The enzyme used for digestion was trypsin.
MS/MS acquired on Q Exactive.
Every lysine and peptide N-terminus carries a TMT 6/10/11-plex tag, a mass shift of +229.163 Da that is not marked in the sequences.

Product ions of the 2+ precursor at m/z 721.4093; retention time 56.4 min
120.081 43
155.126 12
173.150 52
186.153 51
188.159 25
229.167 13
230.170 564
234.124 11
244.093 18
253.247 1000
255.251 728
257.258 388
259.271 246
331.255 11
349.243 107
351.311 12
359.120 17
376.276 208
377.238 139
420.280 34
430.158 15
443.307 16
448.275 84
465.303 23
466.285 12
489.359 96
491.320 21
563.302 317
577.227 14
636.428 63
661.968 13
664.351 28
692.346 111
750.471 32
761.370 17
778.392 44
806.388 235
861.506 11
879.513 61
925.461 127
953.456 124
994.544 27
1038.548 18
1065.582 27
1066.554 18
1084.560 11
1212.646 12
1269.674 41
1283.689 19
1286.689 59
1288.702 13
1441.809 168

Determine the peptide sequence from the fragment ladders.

Precursor m/z = 721.4093, charge = 2+, neutral mass = 1440.804 Da.

Reading the y ions from the C-terminus, with water plus a proton (19.018) as the start:
y1 376.276: +357.258 = K(+229.16)
y2 489.359: +113.083 = L/I
y3 636.428: +147.069 = F
y4 750.471: +114.043 = N
y5 879.513: +129.042 = E
y6 994.544: +115.031 = D
y7 1065.582: +71.038 = A
MH+ - last y ion: 376.23 = F with the terminal +229.16

In the b series, reading runs from the N-terminus and begins at a proton (1.007):
b1 377.238: +376.231 = F with the terminal +229.16
b2 448.275: +71.037 = A
b3 563.302: +115.027 = D
b4 692.346: +129.044 = E
b5 806.388: +114.042 = N
b6 953.456: +147.068 = F
The gap from the last b ion to the whole peptide (MH+, less water) is 470.34, which corresponds to possibly K(+229.16) + L/I (order not shown)

FADENFIK matches; calculated mass 1440.802 Da. The masses do not tell L from I, so that choice is not read from the ladders.

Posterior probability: 99%
Ion assignments:
m/z 376.276: y1
m/z 489.359: y2
m/z 636.428: y3
m/z 750.471: y4
m/z 879.513: y5
m/z 994.544: y6
m/z 1065.582: y7
m/z 377.238: b1
m/z 448.275: b2
m/z 563.302: b3
m/z 692.346: b4
m/z 806.388: b5
m/z 953.456: b6
m/z 861.506: y5-H2O
m/z 349.243: a1
m/z 420.280: a2
m/z 664.351: a4
m/z 778.392: a5
m/z 925.461: a6
m/z 1441.809: parent
m/z 359.120: int DEN
m/z 430.158: int ADEN
m/z 120.081: immonium F
m/z 230.170: whole tag